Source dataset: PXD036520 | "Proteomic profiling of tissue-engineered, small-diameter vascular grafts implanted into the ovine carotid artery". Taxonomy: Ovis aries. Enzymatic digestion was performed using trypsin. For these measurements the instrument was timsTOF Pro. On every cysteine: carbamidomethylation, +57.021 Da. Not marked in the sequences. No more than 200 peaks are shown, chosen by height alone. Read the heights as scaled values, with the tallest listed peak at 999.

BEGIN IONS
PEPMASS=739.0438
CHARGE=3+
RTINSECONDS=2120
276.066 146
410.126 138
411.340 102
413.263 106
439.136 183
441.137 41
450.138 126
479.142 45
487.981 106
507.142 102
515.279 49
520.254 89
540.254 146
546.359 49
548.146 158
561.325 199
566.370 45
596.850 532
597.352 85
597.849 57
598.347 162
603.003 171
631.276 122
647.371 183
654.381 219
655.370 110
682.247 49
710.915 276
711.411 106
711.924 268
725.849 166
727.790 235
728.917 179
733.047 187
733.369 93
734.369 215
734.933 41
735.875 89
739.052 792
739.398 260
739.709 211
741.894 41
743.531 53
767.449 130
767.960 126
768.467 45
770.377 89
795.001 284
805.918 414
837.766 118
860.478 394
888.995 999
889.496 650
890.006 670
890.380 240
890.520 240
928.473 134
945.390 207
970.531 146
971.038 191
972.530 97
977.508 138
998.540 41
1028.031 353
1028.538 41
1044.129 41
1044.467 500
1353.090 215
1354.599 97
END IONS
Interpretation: CDYGWLLDASVRHPVTVAR
Confidence in the match: 90%
Modifications: only the fixed ones
Molecular formula: C98H151N29O28S
Precursor error: +4.1 ppm
Explained intensity: 43%
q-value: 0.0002
Fragment ions: [(276.066, "b2"), (439.136, "b3"), (520.254, "YGWL internal"), (561.325, "y10++"), (596.850, "y11++"), (597.352, "y11++ iso1"), (597.849, "y11++ iso2"), (710.915, "y13++"), (711.411, "y13++ iso1"), (733.047, "parent-H2O+++"), (733.369, "parent-NH3+++"), (767.449, "y14++"), (860.478, "y15++"), (888.995, "y16++"), (889.496, "y16++ iso1"), (890.006, "y16++ iso2"), (890.380, "b7-H2O"), (970.531, "y17++"), (971.038, "y17++ iso1"), (1028.031, "y18++"), (1028.538, "y18++ iso1")]